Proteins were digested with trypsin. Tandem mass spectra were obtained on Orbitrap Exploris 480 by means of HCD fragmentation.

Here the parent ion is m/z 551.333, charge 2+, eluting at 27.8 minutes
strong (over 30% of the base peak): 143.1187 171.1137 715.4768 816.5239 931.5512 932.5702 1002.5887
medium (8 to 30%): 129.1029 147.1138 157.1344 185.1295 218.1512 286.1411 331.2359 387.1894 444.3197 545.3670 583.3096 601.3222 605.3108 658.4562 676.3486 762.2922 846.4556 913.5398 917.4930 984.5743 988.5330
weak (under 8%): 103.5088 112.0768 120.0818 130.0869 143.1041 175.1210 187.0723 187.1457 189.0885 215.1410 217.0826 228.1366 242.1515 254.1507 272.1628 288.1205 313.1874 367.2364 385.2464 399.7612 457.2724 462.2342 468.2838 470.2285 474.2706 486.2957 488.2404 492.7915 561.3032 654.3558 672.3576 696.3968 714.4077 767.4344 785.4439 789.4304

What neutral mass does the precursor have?
By the relation M = (m/z − 1.00728) × 2, M is 1100.651 Da.

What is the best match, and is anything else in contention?
VADTGLTLLAK (0.99)

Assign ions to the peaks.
{"y1-H2O": 129.1029, "y1-NH3": 130.0869, "a2": 143.1187, "y1": 147.1138, "int LA-CO": 157.1344, "b2": 171.1137, "int LA": 185.1295, "int AD": 187.0723, "int LT-CO": 187.1457, "int DT-CO": 189.0885, "int LT": 215.1410, "int DT": 217.0826, "y2": 218.1512, "int TGL-H2O": 254.1507, "int TGL": 272.1628, "b3": 286.1411, "int ADT": 288.1205, "y3": 331.2359, "int GLTL": 385.2464, "b4": 387.1894, "y8-H2O^2": 399.7612, "y4": 444.3197, "y9-H2O^2": 457.2724, "y10-H2O^2": 492.7915, "y5": 545.3670, "y6": 658.4562, "y7": 715.4768, "y8": 816.5239, "y9-H2O": 913.5398, "y9": 931.5512, "y10-H2O": 984.5743, "y10": 1002.5887}

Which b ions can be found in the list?
b2, b3 and b4.